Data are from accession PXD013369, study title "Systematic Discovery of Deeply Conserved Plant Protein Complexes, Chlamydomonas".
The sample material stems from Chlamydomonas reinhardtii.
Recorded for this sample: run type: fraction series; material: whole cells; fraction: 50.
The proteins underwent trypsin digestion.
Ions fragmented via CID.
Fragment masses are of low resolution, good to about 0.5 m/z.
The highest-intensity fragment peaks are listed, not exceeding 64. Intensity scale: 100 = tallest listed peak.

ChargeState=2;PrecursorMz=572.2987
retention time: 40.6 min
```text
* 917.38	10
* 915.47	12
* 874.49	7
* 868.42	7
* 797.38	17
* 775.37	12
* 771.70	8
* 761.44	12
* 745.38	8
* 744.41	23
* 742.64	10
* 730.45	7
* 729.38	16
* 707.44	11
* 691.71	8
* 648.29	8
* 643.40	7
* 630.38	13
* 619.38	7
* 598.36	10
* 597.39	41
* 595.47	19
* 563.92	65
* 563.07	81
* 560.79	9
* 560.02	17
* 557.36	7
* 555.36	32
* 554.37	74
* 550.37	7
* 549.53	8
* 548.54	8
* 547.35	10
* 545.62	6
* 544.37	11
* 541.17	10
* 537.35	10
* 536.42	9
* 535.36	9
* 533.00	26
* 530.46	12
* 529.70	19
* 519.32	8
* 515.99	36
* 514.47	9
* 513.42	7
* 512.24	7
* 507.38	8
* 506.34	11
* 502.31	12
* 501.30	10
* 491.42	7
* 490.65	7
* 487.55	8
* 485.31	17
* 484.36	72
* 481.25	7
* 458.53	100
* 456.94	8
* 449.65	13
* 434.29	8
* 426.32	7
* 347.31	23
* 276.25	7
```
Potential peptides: {"LDGNFIHATR": 0.99}
Modified residues: none
Elemental formula: C50H78N16O15
Calculated mass: 1142.5833 Da
Error: -0.4 ppm
Cleavages seen: 7 of 9
Protein: UTP23 sensor motif region domain-containing protein (CHLRE_11g480800v5, A0A2K3D8Q4)
Protein positions: 30-39
Species: Chlamydomonas reinhardtii
Observed mass: 1142.583 Da
Specificity: one end was not made by the enzyme
Order not fixed by the main ion series: G3-N4, T9-R10
Peak annotations: y_2 at 276.25, y_3 at 347.31, y_8²⁺ at 458.53, y_4 at 484.36, y_4 13C at 485.31, y_9²⁺ at 515.99, a_5 at 519.32, b_5 at 547.35, parent-H2O²⁺ at 563.07, y_5 at 597.39, y_5 13C at 598.36, b_6-NH3 at 643.40, y_6 at 744.41, y_6 13C at 745.38, b_7 at 797.38, b_8 at 868.42, y_8 at 915.47